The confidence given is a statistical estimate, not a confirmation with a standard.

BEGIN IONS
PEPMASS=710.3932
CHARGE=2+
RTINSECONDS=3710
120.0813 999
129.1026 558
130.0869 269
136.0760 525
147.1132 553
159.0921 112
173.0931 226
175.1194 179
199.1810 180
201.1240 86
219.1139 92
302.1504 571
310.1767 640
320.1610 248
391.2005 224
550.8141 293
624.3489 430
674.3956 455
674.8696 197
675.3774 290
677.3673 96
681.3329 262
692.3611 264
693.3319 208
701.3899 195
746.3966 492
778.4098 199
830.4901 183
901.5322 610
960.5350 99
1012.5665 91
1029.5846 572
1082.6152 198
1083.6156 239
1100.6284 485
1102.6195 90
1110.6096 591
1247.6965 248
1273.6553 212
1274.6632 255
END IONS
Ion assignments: y1 at 147.1132; y2 at 310.1767; y6 at 674.3956; y7 at 830.4901; y8 at 901.5322; y9 at 1029.5846; y10 at 1100.6284; y10 2+ at 550.8141; y11 at 1247.6965; y11 2+ at 624.3489; y12 2+ at 674.8696; b2 at 173.0931; b3 at 320.1610; b4 at 391.2005; b7 at 746.3966; b11 at 1110.6096; b12 at 1273.6553; y1-H2O at 129.1026; y1-NH3 at 130.0869; y9-NH3 at 1012.5665; y10-NH3 at 1083.6156; b3-H2O at 302.1504; a11 at 1082.6152; precursor-H2O 2+ at 701.3899; int. FA at 219.1139; Imm-F at 120.0813; Imm-Y at 136.0760; y12 2+ 13C at 675.3774; b12 13C at 1274.6632
Interpretation: ATFAQARPPGIYK [confident]
Mods: none
Precursor error: +3.4 ppm
Cleavages seen: 9 of 12
From protein: mRNA-capping enzyme (RNGTT, O60942)
Location: 154-166
Protein's organism: Homo sapiens

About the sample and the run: The sample was taken from Homo sapiens. The spectra were recorded with HCD fragmentation.